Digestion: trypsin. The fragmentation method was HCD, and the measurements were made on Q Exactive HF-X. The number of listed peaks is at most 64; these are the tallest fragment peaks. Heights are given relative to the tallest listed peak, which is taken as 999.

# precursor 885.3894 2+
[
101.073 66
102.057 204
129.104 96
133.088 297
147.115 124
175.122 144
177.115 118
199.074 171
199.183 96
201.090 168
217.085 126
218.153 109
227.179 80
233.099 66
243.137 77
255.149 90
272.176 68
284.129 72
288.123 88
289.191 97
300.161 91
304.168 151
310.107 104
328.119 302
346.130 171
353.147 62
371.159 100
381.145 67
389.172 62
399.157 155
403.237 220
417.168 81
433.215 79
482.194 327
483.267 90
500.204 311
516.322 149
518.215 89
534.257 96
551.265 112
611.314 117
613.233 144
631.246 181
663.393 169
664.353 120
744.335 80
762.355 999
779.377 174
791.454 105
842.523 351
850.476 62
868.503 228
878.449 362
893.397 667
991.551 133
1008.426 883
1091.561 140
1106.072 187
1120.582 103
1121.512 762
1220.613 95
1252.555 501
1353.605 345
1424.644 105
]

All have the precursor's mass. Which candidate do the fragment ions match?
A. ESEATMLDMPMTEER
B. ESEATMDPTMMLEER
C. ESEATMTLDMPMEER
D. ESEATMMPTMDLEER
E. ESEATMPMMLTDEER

The answer is ESEATMLDMPMTEER, option A. Ion matches (b and y): 13 for A, 9 for B, 9 for C, 10 for D and 11 for E.

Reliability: 99%
Fragment assignments:
| m/z | ion |
|---|---|
| 762.36 | y6 |
| 1008.43 | y8 |
| 1121.51 | y9 |
| 893.40 | y7 |
| 1252.56 | y10 |
| 1353.61 | y11 |
| 500.20 | b5-18 |
| 328.12 | b3-18 |
| 102.06 | a1 |
| 631.25 | b6-18 |
| 199.07 | b2-18 |
| 346.13 | b3 |
| 201.09 | int. EA |
| 399.16 | b4-18 |
| 304.17 | y2 |
| 175.12 | y1 |
| 217.09 | b2 |
| 1424.64 | y12 |
| 534.26 | y4 |
| 518.22 | b5 |
| 288.12 | int. SEA |
| 417.17 | b4 |
| 744.34 | b7-18 |
| 433.22 | y3 |
| 233.10 | int. TM |
| 389.17 | a4 |